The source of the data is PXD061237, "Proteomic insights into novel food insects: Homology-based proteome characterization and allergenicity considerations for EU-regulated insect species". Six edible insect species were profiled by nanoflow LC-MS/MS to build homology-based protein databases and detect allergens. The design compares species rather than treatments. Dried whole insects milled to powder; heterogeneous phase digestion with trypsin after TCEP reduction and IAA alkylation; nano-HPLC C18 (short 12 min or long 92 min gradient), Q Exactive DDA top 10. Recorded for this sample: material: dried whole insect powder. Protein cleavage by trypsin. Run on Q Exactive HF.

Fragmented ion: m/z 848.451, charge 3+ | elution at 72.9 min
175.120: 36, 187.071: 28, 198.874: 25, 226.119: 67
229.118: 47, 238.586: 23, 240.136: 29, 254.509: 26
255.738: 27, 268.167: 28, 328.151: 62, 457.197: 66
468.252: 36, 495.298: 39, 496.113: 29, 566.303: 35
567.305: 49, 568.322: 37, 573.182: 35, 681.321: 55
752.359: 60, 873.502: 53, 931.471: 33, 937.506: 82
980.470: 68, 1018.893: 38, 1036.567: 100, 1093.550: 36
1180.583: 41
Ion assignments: 1036.567 b11+, 937.506 b10+, 980.470 y8+, 752.359 y6+, 681.321 y5+, 229.118 internal-EV, 1180.583 y10+, 175.120 y1+, 1093.550 y9+, 566.303 y4+, 268.167 b3+, 187.071 internal-GE
Match: VPALEVAAGEVVVESLDIADYLDR 90%
Modifications: none; Calculated monoisotopic mass: 2542.3166 Da; Share of listed intensity explained: 48%; Protein: Omega glutathione S-transferase (GSTo3, V9Q2Q7); Residues: 69-92; Precursor neutral mass: 2542.331 Da